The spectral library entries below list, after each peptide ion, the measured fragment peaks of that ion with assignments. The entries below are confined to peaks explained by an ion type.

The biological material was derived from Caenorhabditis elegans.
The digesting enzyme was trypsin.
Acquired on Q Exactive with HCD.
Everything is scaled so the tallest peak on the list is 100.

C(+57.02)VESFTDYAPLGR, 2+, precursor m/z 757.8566
120.0814:51% imm F,
136.0761:20% imm Y,
175.1199:15% y1,
199.0723:13% ES-H2O internal,
207.1142:7% SF-CO internal,
217.0822:7% ES internal,
232.1412:18% y2,
235.1078:5% SF internal,
249.1234:7% FT internal,
442.2787:100% y4,
513.3161:48% y5,
554.7791:9% y10-H2O++,
676.3815:33% y6,
791.4097:40% y7,
892.4547:81% y8,
1039.5270:13% y9,
1126.5542:10% y10
Confidence in the match: 0.99

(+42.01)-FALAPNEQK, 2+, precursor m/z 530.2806
84.0453:6% imm E-H2O,
84.0816:14% imm K-NH3,
86.0973:65% imm L/I,
120.0813:36% imm F,
129.1026:26% y1-H2O,
130.0869:9% y1-NH3,
147.1132:23% y1,
157.1339:8% AL-CO internal,
162.0918:66% a1,
185.1292:12% AL internal,
233.1290:71% a2,
243.1135:29% b2-H2O,
258.1457:6% y2-NH3,
261.1240:100% b2,
275.1723:9% y2,
308.1591:10% y5++,
341.1456:7% PNE internal,
374.2083:31% b3,
469.2065:6% PNEQ internal,
518.2582:6% y4,
615.3111:83% y5,
686.3479:53% y6,
799.4327:54% y7,
870.4716:11% y8
Confidence in the match: 0.85

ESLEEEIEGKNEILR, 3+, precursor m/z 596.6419
175.1195:41% y1,
189.0874:27% a2,
201.1244:22% SL internal,
215.1396:35% LE-CO internal,
217.0824:27% b2,
243.1349:28% LE internal,
259.0934:25% EE internal,
415.2489:22% y7++,
470.7662:20% y8-H2O++,
536.3168:38% y9++,
600.8350:52% y10++,
656.3524:29% y11-H2O++,
665.3538:89% y11++,
720.8695:60% y12-H2O++,
729.8770:100% y12++,
786.4222:44% y13++,
958.5319:17% y8
Confidence in the match: 0.99